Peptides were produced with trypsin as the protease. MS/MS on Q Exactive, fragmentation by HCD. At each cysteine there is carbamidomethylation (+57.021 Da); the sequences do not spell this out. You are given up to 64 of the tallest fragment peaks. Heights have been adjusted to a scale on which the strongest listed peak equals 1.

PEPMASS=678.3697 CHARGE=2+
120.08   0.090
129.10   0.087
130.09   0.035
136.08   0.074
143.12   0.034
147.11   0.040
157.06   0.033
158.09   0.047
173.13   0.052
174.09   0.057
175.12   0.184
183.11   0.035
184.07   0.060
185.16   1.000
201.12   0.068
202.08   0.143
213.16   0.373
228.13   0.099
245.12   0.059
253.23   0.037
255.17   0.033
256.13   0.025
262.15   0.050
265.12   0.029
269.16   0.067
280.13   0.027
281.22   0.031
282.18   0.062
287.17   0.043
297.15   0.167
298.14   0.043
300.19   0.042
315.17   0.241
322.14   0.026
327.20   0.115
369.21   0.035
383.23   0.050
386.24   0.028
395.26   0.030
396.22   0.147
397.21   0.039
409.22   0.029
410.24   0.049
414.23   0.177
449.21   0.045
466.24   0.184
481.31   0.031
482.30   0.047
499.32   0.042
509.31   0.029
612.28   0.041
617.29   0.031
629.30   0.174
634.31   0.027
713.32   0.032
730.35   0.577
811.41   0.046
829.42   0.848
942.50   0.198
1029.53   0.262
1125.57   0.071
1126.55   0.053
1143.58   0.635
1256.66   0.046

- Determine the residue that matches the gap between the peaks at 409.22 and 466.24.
  Spacing 57.02 -> glycine (G), residue mass 57.02.

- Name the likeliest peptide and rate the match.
  * VINSLVTYGFSR (firm, 99%)

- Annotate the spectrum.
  {"185.16": "a2", "829.42": "y7", "1143.58": "y10", "730.35": "y6", "213.16": "b2", "1029.53": "y9", "315.17": "int(INS)", "942.50": "y8", "466.24": "y4", "175.12": "y1", "414.23": "b4", "629.30": "y5", "297.15": "int(INS-H2O)", "396.22": "b4-H2O", "202.08": "int(NS)", "327.20": "b3", "228.13": "int(IN)", "120.08": "immonium F", "136.08": "immonium Y", "1125.57": "y10-H2O", "201.12": "int(SL)", "282.18": "int(SLV-H2O)", "184.07": "int(NS-H2O)", "245.12": "y2-NH3", "174.09": "int(NS-CO)", "1126.55": "y10-NH3", "173.13": "int(SL-CO)", "262.15": "y2", "158.09": "y1-NH3", "811.41": "y7-H2O", "1256.66": "y11", "449.21": "y4-NH3", "300.19": "int(SLV)", "612.28": "y5-NH3", "397.21": "b4-NH3", "183.11": "int(SL-H2O)", "713.32": "y6-NH3", "409.22": "y3", "265.12": "int(TY)", "509.31": "b5-H2O", "386.24": "a4", "322.14": "int(TYG)"}